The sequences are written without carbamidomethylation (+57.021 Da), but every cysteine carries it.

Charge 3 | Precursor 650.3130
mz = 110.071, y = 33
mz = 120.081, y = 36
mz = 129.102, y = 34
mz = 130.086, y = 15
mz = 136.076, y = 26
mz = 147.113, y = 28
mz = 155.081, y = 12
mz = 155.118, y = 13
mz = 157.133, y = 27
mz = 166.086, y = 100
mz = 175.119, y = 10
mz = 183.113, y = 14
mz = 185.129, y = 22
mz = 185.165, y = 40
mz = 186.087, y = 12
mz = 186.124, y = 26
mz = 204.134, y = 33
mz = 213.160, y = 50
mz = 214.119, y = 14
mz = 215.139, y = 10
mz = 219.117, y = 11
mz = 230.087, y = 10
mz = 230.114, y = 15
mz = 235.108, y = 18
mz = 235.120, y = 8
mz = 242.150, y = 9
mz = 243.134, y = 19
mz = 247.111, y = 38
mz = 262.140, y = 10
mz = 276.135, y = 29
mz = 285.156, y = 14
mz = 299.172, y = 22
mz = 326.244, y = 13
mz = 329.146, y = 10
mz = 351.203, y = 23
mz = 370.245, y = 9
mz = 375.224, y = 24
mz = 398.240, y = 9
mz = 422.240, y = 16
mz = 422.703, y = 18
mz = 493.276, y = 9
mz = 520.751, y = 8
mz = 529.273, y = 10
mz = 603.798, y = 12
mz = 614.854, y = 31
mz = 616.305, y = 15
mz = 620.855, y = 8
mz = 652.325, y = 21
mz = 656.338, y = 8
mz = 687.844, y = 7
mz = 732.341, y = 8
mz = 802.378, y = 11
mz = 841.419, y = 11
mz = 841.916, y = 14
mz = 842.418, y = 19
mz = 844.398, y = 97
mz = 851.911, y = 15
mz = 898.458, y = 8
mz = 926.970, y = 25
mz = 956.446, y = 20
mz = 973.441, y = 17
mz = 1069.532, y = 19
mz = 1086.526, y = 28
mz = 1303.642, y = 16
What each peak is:
mz,ion
147.113,y1 +K
204.134,y2 +G
351.203,y3 +F
422.240,y4 +A
493.276,y5 +A
656.338,y6 +Y
841.419,y8 +GQ
956.446,y9 +D
1069.532,y10 +L
603.798,y11++ +H
1303.642,y12 +P
652.325,y12++
687.844,y13++ +A
802.378,y15++ +ND
851.911,y16++ +V
247.111,b2 +VM[Oxidation]
129.102,y1-H2O
130.086,y1-NH3
186.124,y2-H2O
183.113,b2-CH4SO
219.117,a2
276.135,internal-AFG
329.146,internal-VND
110.071,imm. H
120.081,imm. F
136.076,imm. Y
Leading candidate: VM[Oxidation]VNDAPHLDGQYAAFGK (0.99)
Molecular formula: C86H129N23O27S; Monoisotopic mass: 1947.9149 Da; Cleavages seen: 14 of 17; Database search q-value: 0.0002; Protein's organism: Dehalobacter restrictus; Observed mass: 1947.917 Da; Specificity: one end was not made by the enzyme; Residues whose order the peaks leave open: V1-M2, N4-D5, G11-Q12

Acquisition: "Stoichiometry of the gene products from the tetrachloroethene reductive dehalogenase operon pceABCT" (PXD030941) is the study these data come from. Taxon: Dehalobacter restrictus. The protease used was trypsin. Acquisition details: instrument Orbitrap Exploris 480, fragmentation HCD.